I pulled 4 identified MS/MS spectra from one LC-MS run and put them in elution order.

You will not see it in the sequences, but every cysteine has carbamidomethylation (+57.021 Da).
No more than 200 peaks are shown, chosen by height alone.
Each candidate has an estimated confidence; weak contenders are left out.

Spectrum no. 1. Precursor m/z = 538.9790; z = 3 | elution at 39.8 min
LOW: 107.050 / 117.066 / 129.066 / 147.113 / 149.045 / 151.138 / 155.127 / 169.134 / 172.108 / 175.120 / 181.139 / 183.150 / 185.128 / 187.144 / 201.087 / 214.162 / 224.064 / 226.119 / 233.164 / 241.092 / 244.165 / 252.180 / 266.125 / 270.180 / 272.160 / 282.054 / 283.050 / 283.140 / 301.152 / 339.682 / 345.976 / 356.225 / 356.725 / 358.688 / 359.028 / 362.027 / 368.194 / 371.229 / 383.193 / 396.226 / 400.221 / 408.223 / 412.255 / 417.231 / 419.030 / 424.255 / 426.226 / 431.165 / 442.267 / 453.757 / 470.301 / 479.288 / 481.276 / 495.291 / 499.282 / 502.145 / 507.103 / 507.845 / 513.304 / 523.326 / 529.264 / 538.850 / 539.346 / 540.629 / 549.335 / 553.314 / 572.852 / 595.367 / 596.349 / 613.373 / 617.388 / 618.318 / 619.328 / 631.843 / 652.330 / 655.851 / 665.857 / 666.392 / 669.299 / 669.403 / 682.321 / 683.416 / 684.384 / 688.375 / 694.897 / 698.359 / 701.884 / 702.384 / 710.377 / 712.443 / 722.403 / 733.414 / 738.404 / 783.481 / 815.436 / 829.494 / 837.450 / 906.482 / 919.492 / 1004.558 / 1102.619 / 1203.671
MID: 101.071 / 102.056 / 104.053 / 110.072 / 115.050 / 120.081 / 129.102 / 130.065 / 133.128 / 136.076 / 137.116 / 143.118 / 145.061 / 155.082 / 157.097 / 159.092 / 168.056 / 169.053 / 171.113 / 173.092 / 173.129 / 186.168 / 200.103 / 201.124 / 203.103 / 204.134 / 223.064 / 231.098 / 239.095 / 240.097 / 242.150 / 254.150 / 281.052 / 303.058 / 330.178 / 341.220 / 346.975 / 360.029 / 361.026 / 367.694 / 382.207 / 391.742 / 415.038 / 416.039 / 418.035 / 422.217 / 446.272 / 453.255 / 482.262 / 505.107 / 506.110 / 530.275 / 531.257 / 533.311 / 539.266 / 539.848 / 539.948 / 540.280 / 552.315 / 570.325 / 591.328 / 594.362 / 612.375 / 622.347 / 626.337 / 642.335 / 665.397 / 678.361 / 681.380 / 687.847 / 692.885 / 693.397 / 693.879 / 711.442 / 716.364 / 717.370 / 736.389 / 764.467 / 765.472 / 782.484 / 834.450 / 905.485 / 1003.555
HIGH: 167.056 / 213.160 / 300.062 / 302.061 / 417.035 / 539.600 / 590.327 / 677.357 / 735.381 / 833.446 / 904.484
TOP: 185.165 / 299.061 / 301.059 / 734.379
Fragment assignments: y5 = 446.272, y6 +S = 533.311, y7 +G = 590.327, y8 +S = 677.357, y9 +G = 734.379, y9(2+) = 367.694, y10 +V = 833.446, y10(2+) = 417.231, y11 +A = 904.484, y12 +V = 1003.555, y13 +V = 1102.619, y14 +T = 1203.671, y16(2+) +QA = 701.884, b2 +VL = 213.160, b3 +Q = 341.220, b4 +A = 412.255, b5 +T = 513.304, b6 +V = 612.375, b7 +V = 711.442, b8 +A = 782.484, y2-18 = 115.050, y4-17 = 301.152, y8-18(2+) = 330.178, y9-18 = 716.364, y9-18(2+) = 358.688, y10-18 = 815.436, y10-18(2+) = 408.223, y16-18(2+) = 692.885, b5-18 = 495.291, b6-18 = 594.362, b8-18 = 764.467, a2 = 185.165, int. ATV-18 = 254.150, int. VVA = 270.180, int. ATV = 272.160, int. ATVV = 371.229, int. QATV = 400.221, Imm-Q = 101.071, a2 isotope = 186.168, b2 isotope = 214.162, y9(2+) isotope = 368.194, y7 isotope = 591.328, b6-18 isotope = 595.367, b6 isotope = 613.373, y8 isotope = 678.361, y16(2+) isotope = 702.384, b7 isotope = 712.443, y9-18 isotope = 717.370, y9 isotope = 735.381, y9 2nd isotope = 736.389, b8-18 isotope = 765.472, b8 isotope = 783.481, y10 isotope = 834.450, y11 isotope = 905.485, y11 2nd isotope = 906.482, y12 isotope = 1004.558
Top hit: VLQATVVAVGSGSKGKGG (0.99)

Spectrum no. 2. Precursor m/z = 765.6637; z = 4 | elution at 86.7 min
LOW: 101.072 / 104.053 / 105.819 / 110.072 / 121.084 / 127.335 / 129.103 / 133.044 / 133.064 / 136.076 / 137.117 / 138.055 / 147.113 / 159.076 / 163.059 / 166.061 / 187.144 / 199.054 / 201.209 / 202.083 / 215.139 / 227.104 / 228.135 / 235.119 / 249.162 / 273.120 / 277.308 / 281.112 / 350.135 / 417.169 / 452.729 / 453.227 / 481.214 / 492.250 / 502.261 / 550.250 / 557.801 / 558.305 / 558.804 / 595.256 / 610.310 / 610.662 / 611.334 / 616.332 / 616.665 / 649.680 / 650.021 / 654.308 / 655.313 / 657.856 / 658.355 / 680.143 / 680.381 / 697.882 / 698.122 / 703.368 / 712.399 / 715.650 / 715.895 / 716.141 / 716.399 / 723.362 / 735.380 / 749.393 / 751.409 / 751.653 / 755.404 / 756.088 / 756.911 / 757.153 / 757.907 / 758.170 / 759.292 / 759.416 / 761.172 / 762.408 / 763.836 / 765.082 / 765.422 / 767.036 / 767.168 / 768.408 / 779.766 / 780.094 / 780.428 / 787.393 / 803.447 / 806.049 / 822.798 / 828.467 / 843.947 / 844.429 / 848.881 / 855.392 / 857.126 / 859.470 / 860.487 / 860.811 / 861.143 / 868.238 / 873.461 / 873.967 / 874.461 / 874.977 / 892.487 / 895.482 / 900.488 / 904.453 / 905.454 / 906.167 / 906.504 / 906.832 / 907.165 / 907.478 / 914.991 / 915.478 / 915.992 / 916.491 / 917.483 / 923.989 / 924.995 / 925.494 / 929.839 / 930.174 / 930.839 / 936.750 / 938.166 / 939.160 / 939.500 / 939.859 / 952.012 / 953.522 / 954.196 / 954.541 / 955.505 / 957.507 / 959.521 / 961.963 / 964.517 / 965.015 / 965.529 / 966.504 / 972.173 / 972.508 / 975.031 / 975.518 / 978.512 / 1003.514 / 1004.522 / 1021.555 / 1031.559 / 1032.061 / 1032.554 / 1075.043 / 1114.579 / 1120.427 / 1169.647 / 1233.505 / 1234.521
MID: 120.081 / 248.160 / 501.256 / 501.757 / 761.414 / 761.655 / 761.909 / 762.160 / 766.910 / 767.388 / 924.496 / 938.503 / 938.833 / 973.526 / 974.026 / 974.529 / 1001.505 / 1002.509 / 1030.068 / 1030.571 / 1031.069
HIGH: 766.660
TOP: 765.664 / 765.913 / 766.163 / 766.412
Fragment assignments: y1 +K = 147.113, y2 +T = 248.160, y5 +YNE = 654.308, y6 +L = 767.388, y7 +H = 904.453, y7(2+) = 452.729, y8 +P = 1001.505, y8(2+) = 501.256, y9 +L = 1114.579, y9(2+) = 557.801, y11(2+) +TV = 657.856, y14(2+) +LLD = 828.467, y20(3+) = 779.766, y22(3+) +NK = 860.487, y23(3+) +H = 906.167, y24(3+) +A = 929.839, y25(3+) +A = 953.522, b2 +NS = 202.083, b3 +A = 273.120, b5 +AH = 481.214, b6 +N = 595.256, b7 +K = 723.362, b14(2+) = 759.416, b16(2+) +LD = 873.461, b17(2+) +T = 923.989, b17(3+) = 616.332, b18(2+) +V = 973.526, b19(2+) +L = 1030.068, b23(3+) = 857.126, b25(3+) +NE = 938.166, y1-18 = 129.103, y6-18 = 749.393, y8-18(2+) = 492.250, y16-17(2+) = 955.505, b17-18(2+) = 914.991, b17-17(2+) = 915.478, b18-18(2+) = 964.517, b18-17(2+) = 965.015, b19-17(2+) = 1021.555, parent-18(4+) = 761.172, parent-17(4+) = 761.414, parent(4+) = 765.664, int. SA = 159.076, int. PH = 235.119, Imm-H = 110.072, Imm-Y = 136.076, y2 isotope = 249.162, y8(2+) isotope = 501.757, y8(2+) 2nd isotope = 502.261, y9(2+) isotope = 558.305, y9(2+) 2nd isotope = 558.804, b17(3+) isotope = 616.665, y5 isotope = 655.313, y11(2+) isotope = 658.355, parent(4+) isotope = 765.913, parent(4+) 2nd isotope = 766.163, parent(4+) 3rd isotope = 766.412, y20(3+) isotope = 780.094, y20(3+) 2nd isotope = 780.428, b16(2+) isotope = 873.967, y7 isotope = 905.454, y23(3+) isotope = 906.504, y23(3+) 2nd isotope = 906.832, y23(3+) 3rd isotope = 907.165, b17(2+) isotope = 924.496, b17(2+) 2nd isotope = 924.995, b17(2+) 3rd isotope = 925.494, y24(3+) isotope = 930.174, b25(3+) isotope = 938.503, b25(3+) 2nd isotope = 938.833, b25(3+) 3rd isotope = 939.160, b18(2+) isotope = 974.026, b18(2+) 2nd isotope = 974.529, b18(2+) 3rd isotope = 975.031, y8 isotope = 1002.509, y8 2nd isotope = 1003.514, y8 3rd isotope = 1004.522, b19(2+) isotope = 1030.571, b19(2+) 2nd isotope = 1031.069
Top hit: NSAAHNKPSLIRDLLDTVLPHLYNETK (0.99)

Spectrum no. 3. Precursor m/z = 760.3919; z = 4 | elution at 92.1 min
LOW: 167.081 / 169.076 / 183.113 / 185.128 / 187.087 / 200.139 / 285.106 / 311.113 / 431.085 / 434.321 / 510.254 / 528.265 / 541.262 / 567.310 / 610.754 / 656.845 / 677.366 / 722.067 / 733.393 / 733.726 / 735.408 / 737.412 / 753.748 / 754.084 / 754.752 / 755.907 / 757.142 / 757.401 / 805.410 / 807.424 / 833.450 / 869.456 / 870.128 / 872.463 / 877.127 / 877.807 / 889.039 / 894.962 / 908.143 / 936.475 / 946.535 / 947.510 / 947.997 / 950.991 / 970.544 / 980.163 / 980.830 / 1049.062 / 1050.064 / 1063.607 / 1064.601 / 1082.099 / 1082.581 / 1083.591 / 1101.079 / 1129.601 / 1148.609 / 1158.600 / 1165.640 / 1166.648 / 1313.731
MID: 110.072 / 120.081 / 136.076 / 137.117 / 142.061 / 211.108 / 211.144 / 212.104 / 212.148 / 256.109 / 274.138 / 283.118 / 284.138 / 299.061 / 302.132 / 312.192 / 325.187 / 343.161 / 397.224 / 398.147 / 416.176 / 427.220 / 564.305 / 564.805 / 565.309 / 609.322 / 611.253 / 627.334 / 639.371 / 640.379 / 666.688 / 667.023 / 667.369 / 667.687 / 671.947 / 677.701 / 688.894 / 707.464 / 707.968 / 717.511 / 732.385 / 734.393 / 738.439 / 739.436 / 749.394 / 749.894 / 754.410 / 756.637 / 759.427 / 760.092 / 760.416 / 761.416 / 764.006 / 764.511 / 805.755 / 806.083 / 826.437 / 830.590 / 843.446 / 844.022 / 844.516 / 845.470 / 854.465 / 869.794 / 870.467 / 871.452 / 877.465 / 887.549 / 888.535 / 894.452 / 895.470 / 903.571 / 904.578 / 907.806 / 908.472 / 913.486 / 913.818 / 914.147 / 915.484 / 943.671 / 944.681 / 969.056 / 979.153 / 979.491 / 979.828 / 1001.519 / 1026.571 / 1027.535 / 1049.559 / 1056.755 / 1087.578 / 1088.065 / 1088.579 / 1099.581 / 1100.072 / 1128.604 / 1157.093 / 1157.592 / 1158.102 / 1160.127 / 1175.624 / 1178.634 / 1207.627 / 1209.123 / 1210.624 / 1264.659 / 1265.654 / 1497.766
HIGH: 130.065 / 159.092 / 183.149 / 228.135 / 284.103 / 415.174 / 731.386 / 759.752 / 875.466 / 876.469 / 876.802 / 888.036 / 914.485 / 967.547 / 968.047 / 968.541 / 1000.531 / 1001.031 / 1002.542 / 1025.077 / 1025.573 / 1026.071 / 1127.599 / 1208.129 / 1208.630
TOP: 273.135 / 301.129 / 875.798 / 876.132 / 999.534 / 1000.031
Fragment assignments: y6 = 731.386, y9 +PWL = 1127.599, y9(2+) = 564.305, y10 +H = 1264.659, y14(2+) = 894.452, y15(2+) +I = 950.991, y16(2+) +P = 999.534, y16(3+) = 666.688, y17(2+) +V = 1049.062, y18(2+) +T = 1099.581, y19(2+) +D = 1157.093, y20(2+) +T = 1207.627, y20(3+) = 805.410, y22(3+) +PL = 875.466, y23(3+) +N = 913.486, b2 +NW = 301.129, b3 +N = 415.174, y9-64 = 1063.607, y20-64(2+) = 1175.624, b2-18 = 283.118, b2-17 = 284.103, b3-17 = 398.147, a2 = 273.135, int. PLT = 312.192, int. NPL = 325.187, int. PWL = 397.224, int. PLTD = 427.220, int. PLTDT = 528.265, int. PLTDTV = 627.334, int. PIHSWI = 734.393, Imm-H = 110.072, Imm-W = 159.092, a2 isotope = 274.138, b2-17 isotope = 285.106, b2 isotope = 302.132, b3 isotope = 416.176, y9(2+) isotope = 564.805, y9(2+) 2nd isotope = 565.309, y16(3+) isotope = 667.023, y6 isotope = 732.385, y6 2nd isotope = 733.393, y22(3+) isotope = 875.798, y22(3+) 2nd isotope = 876.132, y22(3+) 3rd isotope = 876.469, y14(2+) isotope = 894.962, y14(2+) 2nd isotope = 895.470, y23(3+) isotope = 913.818, y23(3+) 2nd isotope = 914.147, y23(3+) 3rd isotope = 914.485, y16(2+) isotope = 1000.031, y16(2+) 2nd isotope = 1000.531, y16(2+) 3rd isotope = 1001.031, y17(2+) isotope = 1049.559, y17(2+) 2nd isotope = 1050.064, y9 isotope = 1128.604, y9 2nd isotope = 1129.601, y19(2+) isotope = 1157.592, y19(2+) 2nd isotope = 1158.102, y19(2+) 3rd isotope = 1158.600, y20(2+) isotope = 1208.129, y20(2+) 2nd isotope = 1208.630, y20(2+) 3rd isotope = 1209.123, y10 isotope = 1265.654
Top hit: NWNPLTDTVPIHSWIHPWLPLM[Oxidation]QAR (0.90)

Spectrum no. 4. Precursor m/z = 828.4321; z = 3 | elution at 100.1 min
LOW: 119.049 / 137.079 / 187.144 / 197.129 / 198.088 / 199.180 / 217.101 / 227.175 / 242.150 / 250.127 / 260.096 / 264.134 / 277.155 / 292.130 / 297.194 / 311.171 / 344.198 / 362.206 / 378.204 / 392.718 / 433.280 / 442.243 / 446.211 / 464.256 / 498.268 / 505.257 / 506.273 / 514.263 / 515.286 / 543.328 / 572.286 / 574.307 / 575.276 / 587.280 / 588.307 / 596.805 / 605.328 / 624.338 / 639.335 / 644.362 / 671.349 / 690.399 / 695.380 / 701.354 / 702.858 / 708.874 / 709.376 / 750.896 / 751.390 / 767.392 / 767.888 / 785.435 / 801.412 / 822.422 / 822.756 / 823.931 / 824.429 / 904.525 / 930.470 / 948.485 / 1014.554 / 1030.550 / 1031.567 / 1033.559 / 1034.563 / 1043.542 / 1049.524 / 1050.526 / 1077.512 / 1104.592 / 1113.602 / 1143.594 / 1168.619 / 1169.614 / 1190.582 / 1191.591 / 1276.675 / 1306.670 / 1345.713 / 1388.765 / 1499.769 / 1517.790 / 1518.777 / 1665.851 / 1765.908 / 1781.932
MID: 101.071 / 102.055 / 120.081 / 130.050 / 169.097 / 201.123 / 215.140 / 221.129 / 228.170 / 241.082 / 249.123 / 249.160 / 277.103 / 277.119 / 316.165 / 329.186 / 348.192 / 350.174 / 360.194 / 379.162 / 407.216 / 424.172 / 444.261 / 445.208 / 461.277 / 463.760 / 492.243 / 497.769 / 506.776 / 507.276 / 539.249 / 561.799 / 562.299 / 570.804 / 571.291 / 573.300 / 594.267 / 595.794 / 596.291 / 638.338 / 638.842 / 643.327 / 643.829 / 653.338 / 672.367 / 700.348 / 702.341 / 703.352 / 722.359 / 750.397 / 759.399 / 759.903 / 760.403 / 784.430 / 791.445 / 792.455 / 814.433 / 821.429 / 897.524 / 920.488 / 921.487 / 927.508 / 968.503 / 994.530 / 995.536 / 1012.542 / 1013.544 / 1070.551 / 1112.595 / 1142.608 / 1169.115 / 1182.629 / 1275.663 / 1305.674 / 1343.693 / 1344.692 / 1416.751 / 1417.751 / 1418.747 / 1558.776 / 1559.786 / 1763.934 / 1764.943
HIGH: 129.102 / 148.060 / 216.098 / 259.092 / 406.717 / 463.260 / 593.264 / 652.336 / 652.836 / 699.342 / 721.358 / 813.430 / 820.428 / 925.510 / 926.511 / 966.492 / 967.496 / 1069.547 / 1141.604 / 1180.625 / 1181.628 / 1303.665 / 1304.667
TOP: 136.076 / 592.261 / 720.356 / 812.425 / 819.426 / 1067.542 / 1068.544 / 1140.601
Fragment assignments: y1 +E = 148.060, y2 +E = 277.103, y3 +F = 424.172, y5 +PA = 592.261, y6 +K = 720.356, y7 +V = 819.426, y8 +F = 966.492, y9 +T = 1067.542, y10 +I = 1180.625, y11 +Y = 1343.693, y13 +SQ = 1558.776, b4 = 442.243, b6 +EQ = 699.342, b6(2+) = 350.174, b7 +I = 812.425, b7(2+) = 406.717, b8 +L = 925.510, b8(2+) = 463.260, b9 +S = 1012.542, b9(2+) = 506.776, b10 +Q = 1140.601, b10(2+) = 570.804, b11 +Y = 1303.665, b11(2+) = 652.336, b12 +I = 1416.751, b12(2+) = 708.874, b13 +T = 1517.790, b13(2+) = 759.399, b15 +FV = 1763.934, b20(2+) = 1168.619, y1-18 = 130.050, y2-18 = 259.092, y6-18 = 702.341, y7-18 = 801.412, y8-18 = 948.485, y9-18 = 1049.524, b9-18 = 994.530, b9-18(2+) = 497.769, b10-18(2+) = 561.799, b11-18(2+) = 643.327, b11-17(2+) = 643.829, b13-18(2+) = 750.397, b14-18(2+) = 823.931, a6 = 671.349, a7 = 784.430, a11 = 1275.663, int. PA = 169.097, int. IT-28 = 187.144, int. IT-18 = 197.129, int. SQ-18 = 198.088, int. IL-28 = 199.180, int. LS = 201.123, int. IT = 215.140, int. SQ = 216.098, int. TF-28 = 221.129, int. IL = 227.175, int. VK = 228.170, int. QI = 242.150, int. TF = 249.123, int. YI-28 = 249.160, int. QY-28 = 264.134, int. FE = 277.119, int. YI = 277.155, int. QY = 292.130, int. KPA = 297.194, int. PAF = 316.165, int. ITF-18 = 344.198, int. TFV = 348.192, int. YIT-18 = 360.194, int. ITF = 362.206, int. YIT = 378.204, int. SQY = 379.162, int. KPAF = 444.261, int. PAFE = 445.208, int. ITFV = 461.277, int. LSQY = 492.243, int. RDLE = 514.263, Imm-Q = 101.071, Imm-E = 102.055, Imm-F = 120.081, Imm-Y = 136.076, Imm-Y isotope = 137.079, int. SQ isotope = 217.101, int. TF isotope = 250.127, y2-18 isotope = 260.096, b7(2+) isotope = 407.216, int. PAFE isotope = 446.211, b8(2+) isotope = 463.760, b9-18(2+) isotope = 498.268, b9(2+) isotope = 507.276, b10-18(2+) isotope = 562.299, y5 isotope = 593.264, y5 2nd isotope = 594.267, b11(2+) isotope = 652.836, b11(2+) 2nd isotope = 653.338, b6 isotope = 700.348, b6 2nd isotope = 701.354, b12(2+) isotope = 709.376, y6 isotope = 721.358, y6 2nd isotope = 722.359, b13-18(2+) isotope = 750.896, b13(2+) isotope = 759.903, b13(2+) 2nd isotope = 760.403, a7 isotope = 785.435, b7 isotope = 813.430, b7 2nd isotope = 814.433, y7 isotope = 820.428, y7 2nd isotope = 821.429, b14-18(2+) isotope = 824.429, b8 isotope = 926.511, b8 2nd isotope = 927.508, y8 isotope = 967.496, y8 2nd isotope = 968.503, b9-18 isotope = 995.536, b9 isotope = 1013.544, b9 2nd isotope = 1014.554, y9-18 isotope = 1050.526, y9 isotope = 1068.544, y9 2nd isotope = 1069.547, y9 3rd isotope = 1070.551, b10 isotope = 1141.604, b10 2nd isotope = 1142.608, b20(2+) isotope = 1169.115, b20(2+) 2nd isotope = 1169.614, y10 isotope = 1181.628, y10 2nd isotope = 1182.629, a11 isotope = 1276.675, b11 isotope = 1304.667, b11 2nd isotope = 1305.674, b11 3rd isotope = 1306.670, y11 isotope = 1344.692, b12 isotope = 1417.751, b12 2nd isotope = 1418.747, y13 isotope = 1559.786, b15 isotope = 1764.943
Top hit: GRDLEQILSQYITFVKPAFEE (0.99)

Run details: The sample originates from Homo sapiens. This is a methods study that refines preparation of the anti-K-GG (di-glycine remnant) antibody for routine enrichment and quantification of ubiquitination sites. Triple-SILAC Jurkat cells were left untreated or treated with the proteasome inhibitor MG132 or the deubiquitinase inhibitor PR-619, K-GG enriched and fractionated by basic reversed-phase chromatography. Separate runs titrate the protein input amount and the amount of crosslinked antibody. Sample conditions: strain: Jurkat; extract: K-GG peptide immunoprecipitation; method: SILAC triple labelling (light/medium/heavy), basic reversed-phase fractionation; fraction: basic reversed-phase fraction 5. The fragmentation method was HCD.